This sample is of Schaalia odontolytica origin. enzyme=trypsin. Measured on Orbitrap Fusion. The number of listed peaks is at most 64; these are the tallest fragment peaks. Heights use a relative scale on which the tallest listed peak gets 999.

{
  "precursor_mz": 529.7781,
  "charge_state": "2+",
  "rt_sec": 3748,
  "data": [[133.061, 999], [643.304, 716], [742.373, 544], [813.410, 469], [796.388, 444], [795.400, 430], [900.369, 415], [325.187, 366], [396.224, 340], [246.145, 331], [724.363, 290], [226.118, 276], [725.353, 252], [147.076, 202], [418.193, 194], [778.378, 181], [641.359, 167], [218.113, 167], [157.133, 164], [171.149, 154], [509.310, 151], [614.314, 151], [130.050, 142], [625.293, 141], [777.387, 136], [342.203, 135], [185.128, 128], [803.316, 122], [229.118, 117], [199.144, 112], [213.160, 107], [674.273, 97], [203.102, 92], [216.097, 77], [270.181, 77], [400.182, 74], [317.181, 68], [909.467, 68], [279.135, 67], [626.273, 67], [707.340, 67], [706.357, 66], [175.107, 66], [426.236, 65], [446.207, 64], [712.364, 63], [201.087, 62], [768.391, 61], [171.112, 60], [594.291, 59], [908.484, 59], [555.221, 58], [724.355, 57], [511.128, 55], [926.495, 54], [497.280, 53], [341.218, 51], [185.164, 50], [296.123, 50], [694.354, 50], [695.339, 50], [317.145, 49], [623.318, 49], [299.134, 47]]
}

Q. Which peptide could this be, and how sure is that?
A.
#1 TTNTPQVAIN 99%

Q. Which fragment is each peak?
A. 133.06 -> y1, 643.30 -> b6, 742.37 -> b7, 813.41 -> b8, 796.39 -> b8-NH3, 795.40 -> b8-H2O, 325.19 -> internal PQV, 396.22 -> internal PQVA, 246.15 -> y2, 724.36 -> b7-H2O, 226.12 -> internal PQ, 725.35 -> b7-NH3, 418.19 -> b4, 641.36 -> y6, 157.13 -> internal AI-CO, 509.31 -> internal PQVAI, 625.29 -> b6-H2O, 185.13 -> internal AI, 229.12 -> y2-NH3, 203.10 -> b2, 216.10 -> internal TN, 400.18 -> b4-H2O, 317.18 -> y3, 909.47 -> b9-NH3, 626.27 -> b6-NH3, 175.11 -> a2, 426.24 -> internal TPQV, 171.11 -> internal VA, 908.48 -> b9-H2O, 926.50 -> b9, 317.15 -> b3, 299.13 -> b3-H2O

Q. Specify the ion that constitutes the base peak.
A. mz=133.061; ion=y1; description=the last residue (N), charge 1+